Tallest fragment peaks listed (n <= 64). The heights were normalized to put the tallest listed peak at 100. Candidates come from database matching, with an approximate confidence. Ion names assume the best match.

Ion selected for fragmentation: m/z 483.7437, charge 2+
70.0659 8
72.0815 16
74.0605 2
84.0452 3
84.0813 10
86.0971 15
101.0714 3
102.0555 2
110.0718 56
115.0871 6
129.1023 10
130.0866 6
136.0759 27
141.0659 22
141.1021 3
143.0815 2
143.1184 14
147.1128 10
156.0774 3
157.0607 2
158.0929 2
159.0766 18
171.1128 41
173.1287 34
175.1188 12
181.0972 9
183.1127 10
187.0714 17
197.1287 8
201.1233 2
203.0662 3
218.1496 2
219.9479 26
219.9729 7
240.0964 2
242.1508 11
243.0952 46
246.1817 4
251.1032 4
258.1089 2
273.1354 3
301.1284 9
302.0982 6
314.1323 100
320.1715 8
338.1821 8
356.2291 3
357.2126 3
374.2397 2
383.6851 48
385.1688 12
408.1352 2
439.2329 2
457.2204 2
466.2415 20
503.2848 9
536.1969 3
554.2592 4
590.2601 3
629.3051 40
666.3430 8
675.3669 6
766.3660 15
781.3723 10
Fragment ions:
- imm. Q-NH3, 84.0452
- imm. L/I, 86.0971
- imm. Q, 101.0714
- imm. H, 110.0718
- imm. Y, 136.0759
- y_1-NH3, 158.0929
- a_2, 173.1287
- y_1, 175.1188
- b_2-H2O, 183.1127
- b_2, 201.1233
- b_3-H2O, 320.1715
- b_3, 338.1821
- y_5(2+), 383.6851
- y_3, 466.2415
- y_4, 629.3051
- y_5, 766.3660
Best candidate: SIHYYQR (0.75) / another sequence or form (0.25)
Measured neutral mass: 965.473 Da

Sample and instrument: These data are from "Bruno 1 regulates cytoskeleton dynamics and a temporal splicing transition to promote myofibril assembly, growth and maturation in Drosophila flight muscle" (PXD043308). The sample was obtained from Drosophila melanogaster. Recorded for this sample: material: flight muscle. Cleavage enzyme: trypsin. Instrument: Q Exactive HF, HCD.